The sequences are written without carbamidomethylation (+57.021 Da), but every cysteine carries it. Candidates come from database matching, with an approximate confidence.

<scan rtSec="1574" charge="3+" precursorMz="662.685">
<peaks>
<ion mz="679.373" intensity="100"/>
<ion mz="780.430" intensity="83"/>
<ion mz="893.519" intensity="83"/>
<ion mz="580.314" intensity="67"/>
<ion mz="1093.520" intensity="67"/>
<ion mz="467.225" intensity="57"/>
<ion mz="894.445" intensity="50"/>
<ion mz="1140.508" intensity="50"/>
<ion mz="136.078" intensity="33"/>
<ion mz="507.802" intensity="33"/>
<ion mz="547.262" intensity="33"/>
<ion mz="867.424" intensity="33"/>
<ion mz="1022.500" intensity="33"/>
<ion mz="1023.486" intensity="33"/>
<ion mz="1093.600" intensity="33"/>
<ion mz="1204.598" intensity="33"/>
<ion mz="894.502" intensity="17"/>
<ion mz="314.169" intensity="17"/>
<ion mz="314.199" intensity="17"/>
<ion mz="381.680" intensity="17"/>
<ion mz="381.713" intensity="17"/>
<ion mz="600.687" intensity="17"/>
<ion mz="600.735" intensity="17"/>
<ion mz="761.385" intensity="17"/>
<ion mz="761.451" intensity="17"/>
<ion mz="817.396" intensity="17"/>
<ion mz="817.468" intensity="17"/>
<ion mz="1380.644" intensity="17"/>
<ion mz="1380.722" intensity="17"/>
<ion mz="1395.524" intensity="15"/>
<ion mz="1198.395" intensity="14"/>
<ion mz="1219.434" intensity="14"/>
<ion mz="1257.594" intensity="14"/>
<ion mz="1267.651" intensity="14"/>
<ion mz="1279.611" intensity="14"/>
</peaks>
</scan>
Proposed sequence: ALHSQLGADEALTVLYER
Confidence in the match: 90%
Alternative assignments: none
Calculated monoisotopic mass: 1985.0218 Da
Intensity explained: 55%
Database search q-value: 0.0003
Measured neutral mass: 1985.033 Da
Peak labels: 136.078 is Imm-Y, 381.713 is y6-H2O++, 467.225 is y3, 547.262 is b11++, 580.314 is y4, 679.373 is y5, 761.385 is b8-NH3, 780.430 is y6, 893.519 is y7, 1022.500 is b10, 1093.520 is b11, 1093.600 is y9

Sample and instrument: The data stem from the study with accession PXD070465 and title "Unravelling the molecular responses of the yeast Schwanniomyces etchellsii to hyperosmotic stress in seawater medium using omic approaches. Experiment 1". Experimental condition: organism: Schwanniomyces etchellsii; strain: CECT 11406; material: yeast cells. The digestion used trypsin. Spectra were acquired on TripleTOF 6600+.